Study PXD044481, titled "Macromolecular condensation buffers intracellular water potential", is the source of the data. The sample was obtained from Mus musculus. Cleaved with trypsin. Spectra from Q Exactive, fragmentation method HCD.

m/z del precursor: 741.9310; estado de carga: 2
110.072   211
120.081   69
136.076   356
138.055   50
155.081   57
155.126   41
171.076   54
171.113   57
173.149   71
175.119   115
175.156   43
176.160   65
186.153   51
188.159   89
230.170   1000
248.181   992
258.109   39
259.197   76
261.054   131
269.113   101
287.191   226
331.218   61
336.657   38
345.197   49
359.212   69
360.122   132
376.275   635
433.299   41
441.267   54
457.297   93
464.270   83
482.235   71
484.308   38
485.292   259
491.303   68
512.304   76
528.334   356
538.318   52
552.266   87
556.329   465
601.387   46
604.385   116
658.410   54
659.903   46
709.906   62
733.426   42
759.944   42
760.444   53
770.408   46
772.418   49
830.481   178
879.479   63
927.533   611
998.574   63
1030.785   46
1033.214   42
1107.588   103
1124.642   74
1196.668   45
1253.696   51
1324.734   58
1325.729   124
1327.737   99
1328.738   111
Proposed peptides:
#1 [+229.1629]-GPTAPPELDK[+229.1629] 99%
Formula: C61[13C]8H113N13[15N]2O20
Monoisotopic mass: 1481.8495 Da
Precursor mass error: -1.4 ppm
Bond coverage: 8 of 9
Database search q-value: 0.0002
From protein: Protein sprouty homolog 4 (Spry4, Q9WTP2)
Location: 146-155
Species: Mus musculus
Order taken from the database: P2-T3
Identified fragments:
  230.170 tag ion
  259.197 a1
  287.191 b1
  376.275 y1
  457.297 a3
  464.270 y6^2
  485.292 b3
  491.303 y2
  528.334 a4
  538.318 b4-H2O
  552.266 int PPELD
  556.329 b4
  604.385 y3
  733.426 y4
  830.481 y5
  879.479 b7
  927.533 y6
  998.574 y7
  1107.588 b9
  1196.668 y9